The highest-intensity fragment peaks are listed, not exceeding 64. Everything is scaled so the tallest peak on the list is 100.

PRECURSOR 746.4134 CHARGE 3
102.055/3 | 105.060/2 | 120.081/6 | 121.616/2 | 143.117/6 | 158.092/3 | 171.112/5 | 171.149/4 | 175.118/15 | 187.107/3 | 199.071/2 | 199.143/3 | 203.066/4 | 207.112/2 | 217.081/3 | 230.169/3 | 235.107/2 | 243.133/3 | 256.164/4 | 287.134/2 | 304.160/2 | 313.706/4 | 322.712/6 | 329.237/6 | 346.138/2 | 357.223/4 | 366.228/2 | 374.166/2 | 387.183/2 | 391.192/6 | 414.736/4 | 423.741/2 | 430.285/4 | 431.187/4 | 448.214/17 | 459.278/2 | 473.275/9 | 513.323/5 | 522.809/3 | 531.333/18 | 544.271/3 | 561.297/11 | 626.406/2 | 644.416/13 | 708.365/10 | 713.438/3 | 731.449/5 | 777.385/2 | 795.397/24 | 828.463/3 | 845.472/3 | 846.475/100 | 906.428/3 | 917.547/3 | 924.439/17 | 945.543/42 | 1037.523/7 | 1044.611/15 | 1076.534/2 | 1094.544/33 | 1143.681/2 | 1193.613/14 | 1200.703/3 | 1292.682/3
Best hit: [TMT6plex]-VTTLSDVVVGLESFIGSER
Confidence in the match: 0.99
Competing matches: nothing close
PTMs: a TMT 6/10/11-plex tag on the N-terminus | Calculated mass: 2236.2154 Da | Precursor error: +1.3 ppm | Intensity explained: 90% | Backbone bonds with an ion: 18 of 18 | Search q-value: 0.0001 | From protein: Elongator complex protein 4 (ELP4, Q96EB1) | Position in protein: 317-335 | Neutral mass: 2236.218 Da | Stretches of unproven order: none
Labelled peaks:
175.118	y(1)
304.160	y(2)
391.192	y(3)
448.214	y(4)
561.297	y(5)
708.365	y(6)
795.397	y(7)
924.439	y(8)
1037.523	y(9)
1094.544	y(10)
1193.613	y(11)
1292.682	y(12)
329.237	b(1)
430.285	b(2)
531.333	b(3)
644.416	b(4)
731.449	b(5)
846.475	b(6)
945.543	b(7)
1044.611	b(8)
1143.681	b(9)
1200.703	b(10)
158.092	y(1)-NH3
287.134	y(2)-NH3
374.166	y(3)-NH3
431.187	y(4)-NH3
544.271	y(5)-NH3
777.385	y(7)-H2O
906.428	y(8)-H2O
1076.534	y(10)-H2O
513.323	b(3)-H2O
626.406	b(4)-H2O
713.438	b(5)-H2O
828.463	b(6)-H2O
917.547	a(7)
143.117	internal GL-CO
171.112	internal GL
171.149	internal VV-CO
199.071	internal ES-H2O
199.143	internal VV
203.066	internal SD
207.112	internal SF-CO
217.081	internal ES
235.107	internal SF
243.133	internal LE
256.164	internal VVG
387.183	internal GLES
102.055	immonium E
120.081	immonium F
230.169	intact tag

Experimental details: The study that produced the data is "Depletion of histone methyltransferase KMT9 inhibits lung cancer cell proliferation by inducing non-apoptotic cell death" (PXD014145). The sample under study is from Homo sapiens. The protease here was trypsin. Mass spectrometer Q Exactive, fragmentation HCD.